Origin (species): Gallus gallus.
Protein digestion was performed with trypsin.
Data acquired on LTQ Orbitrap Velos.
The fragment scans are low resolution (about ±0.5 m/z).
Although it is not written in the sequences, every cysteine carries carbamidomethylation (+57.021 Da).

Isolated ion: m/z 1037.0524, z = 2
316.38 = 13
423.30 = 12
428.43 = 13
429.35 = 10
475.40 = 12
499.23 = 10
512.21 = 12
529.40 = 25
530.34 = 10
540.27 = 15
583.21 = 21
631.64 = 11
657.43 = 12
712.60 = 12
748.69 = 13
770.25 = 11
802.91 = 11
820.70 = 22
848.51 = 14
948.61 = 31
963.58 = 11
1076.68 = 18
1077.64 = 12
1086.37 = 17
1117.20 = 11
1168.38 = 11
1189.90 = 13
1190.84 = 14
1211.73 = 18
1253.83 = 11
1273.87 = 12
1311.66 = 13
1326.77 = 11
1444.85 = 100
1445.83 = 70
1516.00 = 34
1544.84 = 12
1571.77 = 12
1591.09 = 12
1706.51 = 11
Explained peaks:
529.40 → y4
657.43 → y5 +Q
820.70 → y6 +Y
948.61 → y7 +Q
1076.68 → y8 +Q
1189.90 → y9 +L
1444.85 → y12 +PSA
1516.00 → y13 +A
1253.83 → b12
1544.84 → b14 +YQ
963.58 → y17-H2O 2+
540.27 → b5-H2O
1077.64 → y8 isotope
1445.83 → y12 isotope
Best match: ELSEVAPSALQQYQLQLR
How sure: fairly confident
Next best: none close
Chemical formula: C91H149N25O30; Monoisotopic mass: 2072.0902 Da; Precursor mass error: +0.0 ppm; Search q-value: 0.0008; Protein's organism: Gallus gallus; Measured neutral mass: 2072.090 Da